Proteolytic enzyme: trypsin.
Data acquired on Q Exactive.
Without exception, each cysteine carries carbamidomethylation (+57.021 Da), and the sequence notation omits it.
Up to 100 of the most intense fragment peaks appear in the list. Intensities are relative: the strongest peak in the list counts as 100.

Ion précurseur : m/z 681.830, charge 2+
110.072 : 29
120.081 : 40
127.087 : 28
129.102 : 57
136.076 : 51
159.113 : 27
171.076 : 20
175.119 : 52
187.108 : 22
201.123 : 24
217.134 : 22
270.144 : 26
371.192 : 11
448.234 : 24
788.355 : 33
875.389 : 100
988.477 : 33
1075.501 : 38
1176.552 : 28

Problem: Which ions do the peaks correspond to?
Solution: 175.119 y1 | 788.355 y6 | 875.389 y7 | 988.477 y8 | 1075.501 y9 | 1176.552 y10 | 187.108 b2 | 270.144 b3-H2O | 159.113 a2 | 201.123 internal SL | 120.081 Imm-F | 136.076 Imm-Y

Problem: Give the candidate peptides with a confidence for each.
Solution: VSTSLSSSYFER
Confidence in the match: high, 99%

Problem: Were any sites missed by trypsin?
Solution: Count: 0.